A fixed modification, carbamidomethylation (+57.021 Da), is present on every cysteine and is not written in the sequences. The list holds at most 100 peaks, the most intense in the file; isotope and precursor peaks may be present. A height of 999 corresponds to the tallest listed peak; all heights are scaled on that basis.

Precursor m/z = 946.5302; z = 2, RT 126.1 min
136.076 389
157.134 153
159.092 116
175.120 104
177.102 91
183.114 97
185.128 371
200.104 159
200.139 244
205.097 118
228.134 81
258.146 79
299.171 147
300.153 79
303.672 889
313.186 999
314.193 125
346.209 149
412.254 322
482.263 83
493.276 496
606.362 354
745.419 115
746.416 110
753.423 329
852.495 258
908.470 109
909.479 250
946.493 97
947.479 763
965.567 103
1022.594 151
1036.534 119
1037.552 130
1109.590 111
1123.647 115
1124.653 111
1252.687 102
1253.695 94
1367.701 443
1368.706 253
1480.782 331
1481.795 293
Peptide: LAQVLDETGIVFLFAQK 99%
PTMs: none; Monoisotopic mass: 1891.0455 Da; Error: +0.2 ppm; Explained intensity: 65%; From protein: Anthranilate phosphoribosyltransferase (trpD, Q8DVF6); Organism: Streptococcus mutans
Peaks accounted for: 313.19: b_3, 493.28: y_4, 1367.70: y_12, 185.13: b_2, 606.36: y_5, 1480.78: y_13, 753.42: y_6, 412.25: b_4, 1481.80: y_13 13C, 852.50: y_7, 1368.71: y_12 13C, 909.48: b_9-H2O, 200.14: internal QV-CO, 200.10: internal AQ, 157.13: a_2, 1022.59: y_9, 346.21: y_3, 299.17: internal AQV, 314.19: b_3 13C, 1123.65: y_10, 1124.65: y_10 13C, 965.57: y_8, 1252.69: y_11, 1253.70: y_11 13C, 228.13: internal QV, 258.15: y_2-NH3

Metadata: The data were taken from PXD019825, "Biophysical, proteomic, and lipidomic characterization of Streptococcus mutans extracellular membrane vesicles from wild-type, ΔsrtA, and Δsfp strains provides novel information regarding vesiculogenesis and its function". The material is from Streptococcus mutans serotype C. The protease here was trypsin. What were the spectra measured on? Q Exactive HF.